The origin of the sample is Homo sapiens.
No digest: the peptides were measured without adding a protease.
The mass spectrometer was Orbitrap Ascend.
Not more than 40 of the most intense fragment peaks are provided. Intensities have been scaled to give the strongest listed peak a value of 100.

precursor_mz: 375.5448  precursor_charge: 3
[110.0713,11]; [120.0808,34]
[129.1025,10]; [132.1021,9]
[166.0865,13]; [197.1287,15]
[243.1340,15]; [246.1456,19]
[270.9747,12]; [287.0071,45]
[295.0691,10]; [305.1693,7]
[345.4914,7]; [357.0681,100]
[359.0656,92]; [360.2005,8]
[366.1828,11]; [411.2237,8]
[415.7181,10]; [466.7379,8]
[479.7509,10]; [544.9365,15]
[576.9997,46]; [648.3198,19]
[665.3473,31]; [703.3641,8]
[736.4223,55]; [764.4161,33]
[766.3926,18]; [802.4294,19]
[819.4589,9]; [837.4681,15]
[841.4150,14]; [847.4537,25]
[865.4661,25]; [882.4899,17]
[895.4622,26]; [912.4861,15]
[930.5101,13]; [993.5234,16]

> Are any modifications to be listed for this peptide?
Nope.

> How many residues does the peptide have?
9 residues in total.

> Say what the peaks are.
Imm-H	110.07
y1	132.10
y2-NH3	243.13
b5-NH3	648.32
b5	665.35
y6	703.36
a6	736.42
b6	764.42
a7	837.47
b7-H2O	847.45
b7	865.47
b8	993.52

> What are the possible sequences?
HRKDQVTQL, 99%

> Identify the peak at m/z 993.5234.
What appears at m/z 993.5234 is b8, namely the first 8 residues (HRKDQVTQ), charge 1+.

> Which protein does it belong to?
Progesterone-induced-blocking factor 1 (PIBF1, Q8WXW3), residues 600 to 608.